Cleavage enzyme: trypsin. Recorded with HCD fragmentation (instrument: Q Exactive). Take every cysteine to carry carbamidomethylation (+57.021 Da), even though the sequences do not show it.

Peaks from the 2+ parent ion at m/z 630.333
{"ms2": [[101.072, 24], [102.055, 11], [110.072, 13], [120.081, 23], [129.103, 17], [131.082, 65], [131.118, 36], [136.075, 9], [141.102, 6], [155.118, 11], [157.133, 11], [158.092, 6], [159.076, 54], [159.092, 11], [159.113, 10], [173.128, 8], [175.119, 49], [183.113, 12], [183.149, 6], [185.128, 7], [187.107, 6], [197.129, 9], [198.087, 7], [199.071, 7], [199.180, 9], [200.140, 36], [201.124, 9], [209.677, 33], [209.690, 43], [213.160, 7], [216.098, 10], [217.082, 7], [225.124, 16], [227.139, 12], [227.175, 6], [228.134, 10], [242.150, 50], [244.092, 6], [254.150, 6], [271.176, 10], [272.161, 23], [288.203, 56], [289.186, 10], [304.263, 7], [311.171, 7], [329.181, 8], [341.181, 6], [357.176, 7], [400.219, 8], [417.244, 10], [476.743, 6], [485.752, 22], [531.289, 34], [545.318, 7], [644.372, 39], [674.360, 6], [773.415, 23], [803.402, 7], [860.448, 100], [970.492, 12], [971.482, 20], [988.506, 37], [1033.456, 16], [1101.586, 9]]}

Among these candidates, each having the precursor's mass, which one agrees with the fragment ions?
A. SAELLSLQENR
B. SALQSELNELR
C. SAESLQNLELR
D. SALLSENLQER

Answer: B (SALQSELNELR).

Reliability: secure
Assigned peaks:
| m/z | ion |
|---|---|
| 101.072 | Imm-Q |
| 102.055 | Imm-E |
| 131.082 | a2 |
| 157.133 | internal AL-CO |
| 158.092 | y1-NH3 |
| 159.076 | b2 |
| 175.119 | y1 |
| 185.128 | internal AL |
| 198.087 | internal QS-H2O |
| 199.071 | internal SE-H2O |
| 200.140 | internal LN-CO |
| 216.098 | internal QS |
| 217.082 | internal SE |
| 228.134 | internal LN |
| 242.150 | internal LQ |
| 244.092 | internal NE |
| 254.150 | b3-H2O |
| 271.176 | y2-NH3 |
| 272.161 | b3 |
| 288.203 | y2 |
| 311.171 | internal LQS-H2O |
| 329.181 | internal LQS |
| 357.176 | internal ELN |
| 400.219 | b4 |
| 417.244 | y3 |
| 485.752 | y8-H2O 2+ |
| 531.289 | y4 |
| 644.372 | y5 |
| 773.415 | y6 |
| 860.448 | y7 |
| 970.492 | y8-H2O |
| 971.482 | y8-NH3 |
| 988.506 | y8 |
| 1101.586 | y9 |